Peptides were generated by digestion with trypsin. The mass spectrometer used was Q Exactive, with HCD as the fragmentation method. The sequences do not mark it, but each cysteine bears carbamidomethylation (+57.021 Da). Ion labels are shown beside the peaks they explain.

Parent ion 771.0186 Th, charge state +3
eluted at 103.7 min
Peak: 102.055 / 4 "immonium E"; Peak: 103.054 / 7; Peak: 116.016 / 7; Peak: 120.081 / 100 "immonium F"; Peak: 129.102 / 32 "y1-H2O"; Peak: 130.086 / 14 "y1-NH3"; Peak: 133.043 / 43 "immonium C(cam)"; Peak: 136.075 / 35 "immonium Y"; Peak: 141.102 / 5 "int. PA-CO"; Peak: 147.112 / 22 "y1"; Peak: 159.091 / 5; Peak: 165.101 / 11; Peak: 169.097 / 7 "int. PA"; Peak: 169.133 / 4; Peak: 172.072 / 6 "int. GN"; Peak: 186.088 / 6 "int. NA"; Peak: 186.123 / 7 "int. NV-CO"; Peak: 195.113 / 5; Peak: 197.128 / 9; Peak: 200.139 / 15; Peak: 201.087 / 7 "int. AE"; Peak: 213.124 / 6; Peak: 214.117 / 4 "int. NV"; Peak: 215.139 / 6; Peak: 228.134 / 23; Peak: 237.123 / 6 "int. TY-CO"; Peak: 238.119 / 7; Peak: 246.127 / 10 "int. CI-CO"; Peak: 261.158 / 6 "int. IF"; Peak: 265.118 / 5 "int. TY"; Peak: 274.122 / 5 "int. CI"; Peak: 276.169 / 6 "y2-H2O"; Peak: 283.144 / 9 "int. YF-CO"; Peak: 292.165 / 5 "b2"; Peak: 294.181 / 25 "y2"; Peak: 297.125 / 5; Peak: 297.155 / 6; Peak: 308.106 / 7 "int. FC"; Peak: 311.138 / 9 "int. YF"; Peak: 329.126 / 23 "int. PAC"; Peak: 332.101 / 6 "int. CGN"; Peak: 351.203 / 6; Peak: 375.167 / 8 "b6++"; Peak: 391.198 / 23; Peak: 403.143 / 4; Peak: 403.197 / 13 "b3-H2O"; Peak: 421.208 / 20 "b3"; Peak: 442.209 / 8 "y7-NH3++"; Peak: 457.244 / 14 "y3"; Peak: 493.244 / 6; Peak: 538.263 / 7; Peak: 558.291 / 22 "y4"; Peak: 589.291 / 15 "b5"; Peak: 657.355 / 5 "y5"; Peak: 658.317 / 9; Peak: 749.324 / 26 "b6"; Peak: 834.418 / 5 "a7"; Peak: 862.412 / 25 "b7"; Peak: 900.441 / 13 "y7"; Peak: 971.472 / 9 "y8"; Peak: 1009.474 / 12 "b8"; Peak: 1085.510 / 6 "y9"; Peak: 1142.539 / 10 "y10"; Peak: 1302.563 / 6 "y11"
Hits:
  KYEPACIFCGNAENVTYFK, very strong
Calculated monoisotopic mass: 2310.0449 Da
Error: -4.7 ppm
Intensity explained: 79%
Measured neutral mass: 2310.034 Da